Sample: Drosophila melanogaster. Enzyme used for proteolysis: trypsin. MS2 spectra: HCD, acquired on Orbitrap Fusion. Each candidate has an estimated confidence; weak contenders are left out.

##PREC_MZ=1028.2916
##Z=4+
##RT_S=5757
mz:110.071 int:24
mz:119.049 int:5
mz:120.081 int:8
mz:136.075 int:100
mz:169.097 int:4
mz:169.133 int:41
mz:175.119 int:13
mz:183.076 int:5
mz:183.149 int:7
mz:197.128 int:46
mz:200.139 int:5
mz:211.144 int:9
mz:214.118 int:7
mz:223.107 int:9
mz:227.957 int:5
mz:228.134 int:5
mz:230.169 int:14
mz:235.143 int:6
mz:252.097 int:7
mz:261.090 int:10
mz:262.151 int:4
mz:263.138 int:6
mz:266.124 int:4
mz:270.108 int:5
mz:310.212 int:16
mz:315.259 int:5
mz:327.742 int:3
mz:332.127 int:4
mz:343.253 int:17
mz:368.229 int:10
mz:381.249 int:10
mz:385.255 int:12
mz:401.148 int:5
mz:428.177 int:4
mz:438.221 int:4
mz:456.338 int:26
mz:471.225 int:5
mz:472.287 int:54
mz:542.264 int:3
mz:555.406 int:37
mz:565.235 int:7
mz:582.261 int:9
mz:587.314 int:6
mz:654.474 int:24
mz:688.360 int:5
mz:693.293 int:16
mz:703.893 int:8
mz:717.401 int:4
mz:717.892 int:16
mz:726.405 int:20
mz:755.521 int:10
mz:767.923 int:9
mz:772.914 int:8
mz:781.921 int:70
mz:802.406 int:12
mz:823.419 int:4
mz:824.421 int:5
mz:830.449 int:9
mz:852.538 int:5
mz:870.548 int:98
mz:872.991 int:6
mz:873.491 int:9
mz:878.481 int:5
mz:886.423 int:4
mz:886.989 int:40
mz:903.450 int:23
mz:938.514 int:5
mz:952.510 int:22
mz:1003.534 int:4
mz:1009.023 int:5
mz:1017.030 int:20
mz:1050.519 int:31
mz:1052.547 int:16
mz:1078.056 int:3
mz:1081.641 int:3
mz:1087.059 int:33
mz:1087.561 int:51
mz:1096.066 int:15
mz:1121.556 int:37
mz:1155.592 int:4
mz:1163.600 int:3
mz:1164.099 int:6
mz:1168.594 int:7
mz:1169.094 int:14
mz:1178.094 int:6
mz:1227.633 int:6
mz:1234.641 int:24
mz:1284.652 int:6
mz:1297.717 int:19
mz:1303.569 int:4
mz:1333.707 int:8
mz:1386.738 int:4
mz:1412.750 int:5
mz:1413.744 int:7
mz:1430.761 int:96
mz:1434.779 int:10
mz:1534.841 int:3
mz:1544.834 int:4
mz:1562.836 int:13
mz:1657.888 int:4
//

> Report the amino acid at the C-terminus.
R, that is, arginine.

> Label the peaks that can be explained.
y1 +R 175.119, y3 +PL 385.255, y4 +S 472.287, y5 +D 587.314, y6 +T 688.360, y7 +N 802.406, y8 +T 903.450, y9 +F 1050.519, y10 +A 1121.556, y11 +I 1234.641, y12 +V 1333.707, y13 +P 1430.761, y15 +NI 1657.888, b1 +(tmt)-L 343.253, b2 +L 456.338, b3 +V 555.406, b4 +V 654.474, b5 +T 755.521, b6 +D 870.548, b8 +PN 1081.641, b10 +TD 1297.717, b11 +H 1434.779, b11++ 717.892, b12 +Q 1562.836, b12++ 781.921, b13++ +P 830.449, b14++ +I 886.989, b15++ +M 952.510, b16++ +E 1017.030, b17++ +A 1052.547, b18++ +S 1096.066, y3-NH3 368.229, y4-NH3++ 228.134, y8-NH3 886.423, y13-H2O 1412.750, y13-NH3 1413.744, b6-H2O 852.538, b12-H2O 1544.834, b12-H2O++ 772.914, b14-NH3++ 878.481, b18-H2O++ 1087.059, b18-NH3++ 1087.561, b19-H2O++ 1168.594, b19-NH3++ 1169.094, a1 315.259, a12 1534.841, internal-PV-CO 169.133, internal-PI-CO 183.149, internal-PV 197.128, internal-PI 211.144, internal-VN 214.118, internal-YV-CO 235.143, internal-ME 261.090, internal-YV 263.138, internal-HQ 266.124, internal-IPV 310.212, internal-MEA 332.127, internal-PVIA 381.249, internal-TDPN 428.177, internal-PIME 471.225, internal-PIMEA 542.264, internal-PNTDH 565.235, internal-PNTDHQ 693.293, imm H 110.071, imm F 120.081, imm Y 136.075, tag ion 230.169

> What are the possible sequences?
(tmt)-LLVVTDPNTDHQPIMEASYVNIPVIAFTNTDSPLR
P(correct): 99%
Lower-ranked matches: n/a